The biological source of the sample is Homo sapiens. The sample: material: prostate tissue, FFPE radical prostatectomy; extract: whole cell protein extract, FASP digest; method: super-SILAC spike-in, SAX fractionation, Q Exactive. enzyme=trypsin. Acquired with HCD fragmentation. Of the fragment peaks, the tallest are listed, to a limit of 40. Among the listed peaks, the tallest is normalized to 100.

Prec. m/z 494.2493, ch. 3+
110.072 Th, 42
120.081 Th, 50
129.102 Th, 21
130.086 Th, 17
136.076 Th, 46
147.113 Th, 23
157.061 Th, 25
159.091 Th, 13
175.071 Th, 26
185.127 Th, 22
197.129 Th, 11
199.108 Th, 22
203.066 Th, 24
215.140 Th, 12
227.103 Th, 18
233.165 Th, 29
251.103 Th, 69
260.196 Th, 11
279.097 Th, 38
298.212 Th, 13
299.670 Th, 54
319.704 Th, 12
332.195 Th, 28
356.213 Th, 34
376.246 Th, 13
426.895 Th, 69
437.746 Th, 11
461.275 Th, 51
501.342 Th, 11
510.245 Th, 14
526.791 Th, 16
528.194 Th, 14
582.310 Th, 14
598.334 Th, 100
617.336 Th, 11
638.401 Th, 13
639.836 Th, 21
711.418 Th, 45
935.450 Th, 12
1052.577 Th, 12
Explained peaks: 147.113 y(1) +K | 260.196 y(2) +L | 501.342 y(5) +AGL | 638.401 y(6) +H | 319.704 y(6)(2+) | 376.246 y(7)(2+) +I | 1052.577 y(10) +GEN[Deamidated] | 526.791 y(10)(2+) | 639.836 y(12)(2+) +PE | 426.895 y(12)(3+) | 203.066 b(2) +SD | 129.102 y(1)-H2O | 130.086 y(1)-NH3 | 582.310 y(11)-H2O(2+) | 175.071 a(2) | 528.194 internal-PEGEN[Deamidated] | 110.072 Imm-H
Suggested sequence: SDPEGEN[Deamidated]IHAGLLK
Certainty: secure, 99%
Runners-up: -
PTMs: deamidation on N7 | Elemental formula: C63H101N17O24 | Theoretical neutral mass: 1479.7205 Da | Mass error: +3.7 ppm | Share of listed intensity explained: 33% | Backbone bonds with an ion: 7 of 13 | Organism: Homo sapiens | Stretches of unproven order: S1-D2, P3-E4, G5-N7, A10-L12